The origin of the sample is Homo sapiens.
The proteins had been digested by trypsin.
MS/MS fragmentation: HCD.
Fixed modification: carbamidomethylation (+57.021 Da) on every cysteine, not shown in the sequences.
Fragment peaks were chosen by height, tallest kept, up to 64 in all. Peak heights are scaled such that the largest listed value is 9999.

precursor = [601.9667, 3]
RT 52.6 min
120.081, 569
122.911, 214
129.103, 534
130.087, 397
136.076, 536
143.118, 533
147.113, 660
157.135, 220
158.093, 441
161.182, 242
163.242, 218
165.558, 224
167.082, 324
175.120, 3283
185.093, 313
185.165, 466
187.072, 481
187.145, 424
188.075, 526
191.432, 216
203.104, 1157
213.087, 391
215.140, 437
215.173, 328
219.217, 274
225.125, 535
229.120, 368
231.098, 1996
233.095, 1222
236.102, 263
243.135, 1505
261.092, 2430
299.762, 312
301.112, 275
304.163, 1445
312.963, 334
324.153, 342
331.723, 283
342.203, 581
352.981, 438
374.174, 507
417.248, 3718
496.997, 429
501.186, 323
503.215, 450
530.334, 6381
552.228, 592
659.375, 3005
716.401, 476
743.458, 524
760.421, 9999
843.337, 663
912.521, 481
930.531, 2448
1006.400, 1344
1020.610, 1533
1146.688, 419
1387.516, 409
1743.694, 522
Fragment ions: y1 +R = 175.120; y2 +E = 304.163; y3 +L = 417.248; y4 +I = 530.334; y5 +E = 659.375; y6 +T = 760.421; y8 +GI = 930.531; b2 +ME = 261.092; b3 +L = 374.174; b4 +E = 503.215; y1-NH3 = 158.093; y8-H2O = 912.521; a2 = 233.095; int(AD) = 187.072; int(IT-CO) = 187.145; int(TE-CO) = 203.104; int(TE-H2O) = 213.087; int(IT) = 215.140; int(EL-H2O) = 225.125; int(TE) = 231.098; int(EL) = 243.135
Ranked matches:
1. MELEADNAGITEILER, probability 0.99
PTMs: none
Calculated mass: 1802.8720 Da
Precursor error: +3.5 ppm
Explained intensity: 71%
From protein: Inhibitor of growth protein 3 (ING3, Q9NXR8)
Order not shown by the fragments: M1-E2, A5-A8, G9-I10